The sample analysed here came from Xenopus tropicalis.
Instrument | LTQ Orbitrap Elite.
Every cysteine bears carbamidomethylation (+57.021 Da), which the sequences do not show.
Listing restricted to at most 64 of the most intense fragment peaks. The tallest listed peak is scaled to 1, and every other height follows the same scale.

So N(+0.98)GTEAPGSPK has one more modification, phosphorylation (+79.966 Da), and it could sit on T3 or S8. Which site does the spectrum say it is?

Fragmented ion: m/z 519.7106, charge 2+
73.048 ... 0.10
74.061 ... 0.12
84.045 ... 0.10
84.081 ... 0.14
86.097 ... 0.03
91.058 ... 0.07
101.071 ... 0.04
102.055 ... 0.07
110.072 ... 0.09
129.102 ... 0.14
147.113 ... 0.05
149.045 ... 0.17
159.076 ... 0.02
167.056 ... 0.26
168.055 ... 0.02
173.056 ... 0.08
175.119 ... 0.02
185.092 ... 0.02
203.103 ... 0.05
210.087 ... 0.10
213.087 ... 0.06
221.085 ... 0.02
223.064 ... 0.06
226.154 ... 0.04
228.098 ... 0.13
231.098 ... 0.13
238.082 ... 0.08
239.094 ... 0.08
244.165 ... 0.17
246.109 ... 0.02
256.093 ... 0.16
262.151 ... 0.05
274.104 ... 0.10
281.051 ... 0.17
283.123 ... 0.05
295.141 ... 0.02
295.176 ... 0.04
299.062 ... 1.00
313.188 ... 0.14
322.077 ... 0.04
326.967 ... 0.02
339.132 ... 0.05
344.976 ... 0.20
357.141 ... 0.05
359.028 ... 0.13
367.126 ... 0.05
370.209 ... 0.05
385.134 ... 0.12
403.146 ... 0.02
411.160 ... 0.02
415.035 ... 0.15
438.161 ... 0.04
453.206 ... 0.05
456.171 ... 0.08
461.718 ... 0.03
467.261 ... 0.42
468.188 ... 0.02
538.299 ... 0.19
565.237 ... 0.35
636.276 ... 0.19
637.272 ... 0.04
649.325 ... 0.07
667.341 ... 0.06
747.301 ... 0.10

With the modification on S8 there is a fit to b(3) at 274.104, y(5) at 565.237 and y(6) at 636.276; with it on T3 there is not. Answer: S8 (N(+0.98)GTEAPGS(+79.97)PK).

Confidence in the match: confident, 99%
Matched peaks: Imm-T at 74.061 | Imm-E-H2O at 84.045 | Imm-K-NH3 at 84.081 | Imm-E at 102.055 | y(1)-H2O at 129.102 | y(1) at 147.113 | b(2) at 173.056 | y(2)-H2O at 226.154 | y(2) at 244.165 | a(3) at 246.109 | b(3)-H2O at 256.093 | b(3) at 274.104 | y(5)++ at 283.123 | y(3)-H3PO4 at 313.188 | int(PGS(+79.97)) at 322.077 | y(4)-H3PO4 at 370.209 | b(4)-H2O at 385.134 | b(4) at 403.146 | y(3) at 411.160 | b(5)-H2O at 456.171 | y(5)-H3PO4 at 467.261 | y(4) at 468.188 | y(6)-H3PO4 at 538.299 | y(5) at 565.237 | y(6) at 636.276 | y(6) M+1 at 637.272 | y(7)-H3PO4 at 667.341 | y(7)-H2O at 747.301